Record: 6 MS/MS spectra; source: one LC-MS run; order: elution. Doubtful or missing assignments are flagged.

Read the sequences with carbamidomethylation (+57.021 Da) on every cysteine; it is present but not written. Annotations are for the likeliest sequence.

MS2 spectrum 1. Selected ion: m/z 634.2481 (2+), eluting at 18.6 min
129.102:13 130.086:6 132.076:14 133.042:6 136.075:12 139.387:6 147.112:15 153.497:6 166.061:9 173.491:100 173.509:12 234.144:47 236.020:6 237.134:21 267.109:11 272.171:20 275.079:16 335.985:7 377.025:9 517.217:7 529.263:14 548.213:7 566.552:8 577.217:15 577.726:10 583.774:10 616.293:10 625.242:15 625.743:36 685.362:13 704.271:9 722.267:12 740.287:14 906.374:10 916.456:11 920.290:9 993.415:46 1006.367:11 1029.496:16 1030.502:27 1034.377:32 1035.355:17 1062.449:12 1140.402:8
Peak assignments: y2 at 234.144, y8 at 993.415, b2 at 275.079, y9 2+ at 577.217, y1 at 147.112, precursor-H2O 2+ at 625.242, y1-H2O at 129.102, immonium Y at 136.075, y7 at 906.374, y1-NH3 at 130.086, immonium C(cam) at 133.042
Likeliest peptide: NCSETQYESK, carrying a sodium ion in place of a proton (+21.982 Da) at an undetermined site
Probability: 0.90

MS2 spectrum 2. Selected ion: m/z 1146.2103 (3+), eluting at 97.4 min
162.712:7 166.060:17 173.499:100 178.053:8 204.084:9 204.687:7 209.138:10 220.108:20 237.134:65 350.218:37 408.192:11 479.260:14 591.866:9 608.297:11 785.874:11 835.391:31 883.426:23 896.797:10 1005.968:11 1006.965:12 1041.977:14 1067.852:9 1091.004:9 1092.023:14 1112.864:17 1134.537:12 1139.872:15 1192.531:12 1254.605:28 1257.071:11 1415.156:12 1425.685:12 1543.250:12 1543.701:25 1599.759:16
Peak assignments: b2 at 237.134, b3 at 350.218, b14 2+ at 835.391, y12 at 1254.605, y17 2+ at 883.426, precursor-NH3 3+ at 1139.872, b4 at 479.260, b5 at 608.297, y23 2+ at 1257.071, a2 at 209.138, b19 2+ at 1091.004
Likeliest peptide: VHLEESNLSYREPDPEDAVGGSGEAEEHLIR via the M+2 peak
Probability: 0.90
Calculated mass: 3433.6022 Da; Bonds covered: 7 of 30; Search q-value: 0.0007

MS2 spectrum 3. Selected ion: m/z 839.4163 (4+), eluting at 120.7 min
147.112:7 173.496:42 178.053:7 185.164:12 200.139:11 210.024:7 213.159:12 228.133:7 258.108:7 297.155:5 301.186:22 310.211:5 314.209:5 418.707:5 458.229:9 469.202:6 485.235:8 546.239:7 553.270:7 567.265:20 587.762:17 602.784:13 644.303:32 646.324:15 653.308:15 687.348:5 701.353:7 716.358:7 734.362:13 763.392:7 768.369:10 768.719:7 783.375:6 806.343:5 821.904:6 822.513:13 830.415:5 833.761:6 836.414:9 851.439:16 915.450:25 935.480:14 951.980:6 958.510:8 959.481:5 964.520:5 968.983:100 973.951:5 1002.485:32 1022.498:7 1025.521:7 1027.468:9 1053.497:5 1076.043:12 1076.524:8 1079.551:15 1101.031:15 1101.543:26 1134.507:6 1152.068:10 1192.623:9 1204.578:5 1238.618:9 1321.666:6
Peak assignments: y19 2+ at 968.983, y10 at 1002.485, b13-H2O 2+ at 644.303, y11 at 1101.543, y9 at 915.450, b11 2+ at 567.265, y19 3+ at 646.324, b13 2+ at 653.308, b12 2+ at 602.784, y21 2+ at 1076.043, y9 2+ at 458.229, y12 at 1238.618, y20 2+ at 1025.521, int(PAQ) at 297.155, b3 at 310.211
Likeliest peptide: LPVPHN(+0.98)GSSNEATLPAQMSALHVSPPTSADTAR
Probability: 0.70
Alternative assignments: LPVPHNGSSN(+0.98)EATLPAQMSALHVSPPTSADTAR, probability 0.10

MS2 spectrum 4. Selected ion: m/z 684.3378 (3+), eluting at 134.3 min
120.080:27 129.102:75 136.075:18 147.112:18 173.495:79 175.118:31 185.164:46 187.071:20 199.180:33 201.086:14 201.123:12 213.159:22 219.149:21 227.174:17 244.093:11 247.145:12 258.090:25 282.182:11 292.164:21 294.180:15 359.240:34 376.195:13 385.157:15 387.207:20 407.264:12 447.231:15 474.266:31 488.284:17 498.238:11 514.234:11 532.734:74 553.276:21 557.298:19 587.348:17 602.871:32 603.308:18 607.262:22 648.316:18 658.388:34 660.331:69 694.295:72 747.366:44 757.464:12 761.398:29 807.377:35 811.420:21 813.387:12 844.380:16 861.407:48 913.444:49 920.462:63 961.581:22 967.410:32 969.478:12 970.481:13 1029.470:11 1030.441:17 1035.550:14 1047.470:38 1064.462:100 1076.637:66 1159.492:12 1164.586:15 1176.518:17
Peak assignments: y6 at 660.331, y8 at 861.407, y7 at 747.366, y10 at 1047.470, y3 at 359.240, y4 at 474.266, y1 at 175.118, b6 at 761.398, immonium F at 120.080, a2 at 219.149, int(CLL) at 387.207, y5 at 603.308, b5 at 648.316, y11 at 1176.518, y10-NH3 at 1030.441, y8-NH3 at 844.380, y11-NH3 at 1159.492, b2 at 247.145, y10-H2O at 1029.470
Likeliest peptide: VFQCLLIEGENSGEDALR via the M+1 peak
Probability: 0.99
Calculated mass: 2048.9837 Da; Bonds covered: 12 of 17; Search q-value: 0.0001

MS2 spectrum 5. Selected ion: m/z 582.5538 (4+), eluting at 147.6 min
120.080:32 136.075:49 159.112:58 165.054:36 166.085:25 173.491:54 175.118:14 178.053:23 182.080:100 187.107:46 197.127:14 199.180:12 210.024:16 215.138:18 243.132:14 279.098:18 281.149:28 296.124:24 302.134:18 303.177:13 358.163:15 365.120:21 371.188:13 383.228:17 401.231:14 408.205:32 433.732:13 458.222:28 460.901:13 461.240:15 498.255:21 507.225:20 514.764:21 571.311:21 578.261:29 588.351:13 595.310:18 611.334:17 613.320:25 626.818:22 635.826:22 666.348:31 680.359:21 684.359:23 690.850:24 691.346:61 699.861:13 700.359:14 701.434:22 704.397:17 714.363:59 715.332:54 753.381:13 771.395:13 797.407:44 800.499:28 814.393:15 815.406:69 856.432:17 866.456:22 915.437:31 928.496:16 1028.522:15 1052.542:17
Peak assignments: b7 at 815.406, y12-NH3 2+ at 691.346, b6 at 714.363, y6 at 715.332, b7-H2O at 797.407, b7 2+ at 408.205, y8 at 915.437, y5 at 578.261, y8 2+ at 458.222, y12-H2O 2+ at 690.850, b18 3+ at 684.359, b15-NH3 2+ at 866.456, y11-H2O 2+ at 626.818, y11 2+ at 635.826, y9 2+ at 514.764, y18 3+ at 680.359, y10 2+ at 571.311, y4 at 507.225, int(TL) at 215.138, b3-H2O at 383.228, b8 at 928.496, y7 at 814.393, y6 2+ at 358.163, y9 at 1028.522, int(TL-H2O) at 197.127, y12 2+ isotope at 700.359, int(EL) at 243.132, b3 at 401.231, y12 2+ at 699.861
Likeliest peptide: MRLPTDTLQELLTVHAACEK via the M+1 peak
Probability: 0.99
Calculated mass: 2325.1821 Da; Bonds covered: 14 of 19; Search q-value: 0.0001

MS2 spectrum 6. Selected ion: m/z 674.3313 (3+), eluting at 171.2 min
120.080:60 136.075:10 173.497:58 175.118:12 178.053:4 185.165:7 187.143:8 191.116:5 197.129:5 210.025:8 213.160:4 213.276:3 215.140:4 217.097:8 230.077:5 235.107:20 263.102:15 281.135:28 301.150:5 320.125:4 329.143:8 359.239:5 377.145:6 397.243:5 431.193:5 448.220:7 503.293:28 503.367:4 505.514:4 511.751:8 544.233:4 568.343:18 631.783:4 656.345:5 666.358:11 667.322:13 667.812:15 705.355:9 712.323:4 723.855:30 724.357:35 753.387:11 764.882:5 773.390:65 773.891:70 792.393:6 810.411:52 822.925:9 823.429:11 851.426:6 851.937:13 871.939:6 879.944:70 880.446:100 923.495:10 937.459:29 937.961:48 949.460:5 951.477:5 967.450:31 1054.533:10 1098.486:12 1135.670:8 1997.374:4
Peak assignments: y18 2+ isotope at 880.446, y18 2+ at 879.944, y15 2+ isotope at 773.891, y15 2+ at 773.390, immonium F at 120.080, y8 at 810.411, y19 2+ isotope at 937.961, y14 2+ isotope at 724.357, b10 at 967.450, y14 2+ at 723.855, y19 2+ at 937.459, y5 at 503.293, a2 at 235.107, b2 at 263.102, b11 at 1098.486, y1 at 175.118, y16 2+ isotope at 823.429, y6 at 666.358, y7 at 753.387, immonium Y at 136.075, y9 at 923.495, y10 at 1054.533, y16 2+ at 822.925, int(DGGV) at 329.143, int(VI-CO) at 185.165, b4 at 377.145, y17 2+ at 851.426, y8-H2O at 792.393, y3 at 359.239, int(DGG) at 230.077, y15-NH3 2+ at 764.882, b3 at 320.125, int(VI) at 213.160
Likeliest peptide: FDGGVVIAADMLGSYGSLAR + a sodium ion in place of a proton (+21.982 Da) (site open)
Probability: 0.90

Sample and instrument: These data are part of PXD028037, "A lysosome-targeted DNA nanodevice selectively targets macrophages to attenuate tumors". Sample origin: Mus musculus. Protein digestion was performed with trypsin. Note that the data were acquired on Orbitrap Fusion Lumos with HCD fragmentation.